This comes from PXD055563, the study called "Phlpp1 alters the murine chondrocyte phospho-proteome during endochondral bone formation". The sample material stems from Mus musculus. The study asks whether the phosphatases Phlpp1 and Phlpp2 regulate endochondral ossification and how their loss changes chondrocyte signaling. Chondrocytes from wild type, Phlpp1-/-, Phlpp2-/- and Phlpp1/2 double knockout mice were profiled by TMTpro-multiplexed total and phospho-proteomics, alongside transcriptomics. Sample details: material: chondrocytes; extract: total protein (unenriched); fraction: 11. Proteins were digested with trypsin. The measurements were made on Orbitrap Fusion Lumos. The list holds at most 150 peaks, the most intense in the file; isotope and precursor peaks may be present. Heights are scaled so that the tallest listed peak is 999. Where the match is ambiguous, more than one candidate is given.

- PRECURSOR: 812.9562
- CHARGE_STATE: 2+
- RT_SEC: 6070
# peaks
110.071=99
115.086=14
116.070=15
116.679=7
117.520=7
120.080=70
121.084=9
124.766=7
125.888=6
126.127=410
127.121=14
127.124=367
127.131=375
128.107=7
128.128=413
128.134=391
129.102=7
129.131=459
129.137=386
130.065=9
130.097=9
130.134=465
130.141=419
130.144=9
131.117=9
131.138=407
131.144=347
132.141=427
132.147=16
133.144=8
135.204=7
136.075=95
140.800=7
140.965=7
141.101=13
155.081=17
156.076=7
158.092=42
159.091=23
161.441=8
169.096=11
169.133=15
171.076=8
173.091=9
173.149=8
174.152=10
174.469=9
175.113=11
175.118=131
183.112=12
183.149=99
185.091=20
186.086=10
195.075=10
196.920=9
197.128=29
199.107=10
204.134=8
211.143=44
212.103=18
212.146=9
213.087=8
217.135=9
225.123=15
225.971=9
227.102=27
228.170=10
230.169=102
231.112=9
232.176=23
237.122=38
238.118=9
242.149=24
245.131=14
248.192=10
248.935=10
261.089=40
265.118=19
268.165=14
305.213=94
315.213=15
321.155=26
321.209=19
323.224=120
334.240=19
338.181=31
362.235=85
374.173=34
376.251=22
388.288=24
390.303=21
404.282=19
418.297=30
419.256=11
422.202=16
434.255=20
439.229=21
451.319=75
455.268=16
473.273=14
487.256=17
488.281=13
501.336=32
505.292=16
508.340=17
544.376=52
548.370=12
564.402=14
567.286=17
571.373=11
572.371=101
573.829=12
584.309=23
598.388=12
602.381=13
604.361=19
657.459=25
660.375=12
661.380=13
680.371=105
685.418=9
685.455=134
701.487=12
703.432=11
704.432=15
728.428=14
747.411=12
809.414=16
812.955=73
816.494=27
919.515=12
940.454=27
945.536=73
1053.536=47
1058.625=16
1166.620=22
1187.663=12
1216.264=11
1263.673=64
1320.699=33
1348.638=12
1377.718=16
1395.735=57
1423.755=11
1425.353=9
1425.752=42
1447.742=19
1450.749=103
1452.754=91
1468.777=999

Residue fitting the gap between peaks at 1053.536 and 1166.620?
Difference 113.084, in line with leucine or isoleucine (L/I) (residue mass 113.084).

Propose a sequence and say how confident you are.
1. (tmtpro)-GPILMELQTYR	99%

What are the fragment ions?
175.118 [y1] | 338.181 [y2] | 439.229 [y3] | 567.286 [y4] | 680.371 [y5] | 809.414 [y6] | 940.454 [y7] | 1053.536 [y8] | 1166.620 [y9] | 1263.673 [y10] | 362.235 [b1] | 572.371 [b3] | 685.455 [b4] | 816.494 [b5] | 945.536 [b6] | 1058.625 [b7] | 158.092 [y1-NH3] | 321.155 [y2-NH3] | 422.202 [y3-NH3] | 334.240 [a1] | 544.376 [a3] | 657.459 [a4] | 812.955 [precursor²⁺] | 374.173 [internal LME] | 455.268 [internal PILM] | 487.256 [internal ILME] | 584.309 [internal PILME] | 136.075 [imm. Y] | 305.213 [tag ion] | 126.127 [reporter] | 127.121 [reporter] | 127.124 [reporter] | 127.131 [reporter] | 128.128 [reporter] | 128.134 [reporter] | 129.131 [reporter] | 129.137 [reporter] | 130.134 [reporter] | 130.141 [reporter] | 130.144 [reporter] | 131.138 [reporter] | 131.144 [reporter] | 132.141 [reporter] | 132.147 [reporter] | 133.144 [reporter]

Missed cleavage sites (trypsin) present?
None present.

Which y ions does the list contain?
y1, y2, y3, y4, y5, y6, y7, y8, y9 and y10.

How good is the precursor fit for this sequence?
Using the theoretical m/z of 812.9562, one obtains an error of 0.0 ppm.

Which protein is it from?
Pyruvate dehydrogenase E1 component subunit alpha, somatic form, mitochondrial (Pdha1, P35486), residues 278 to 288.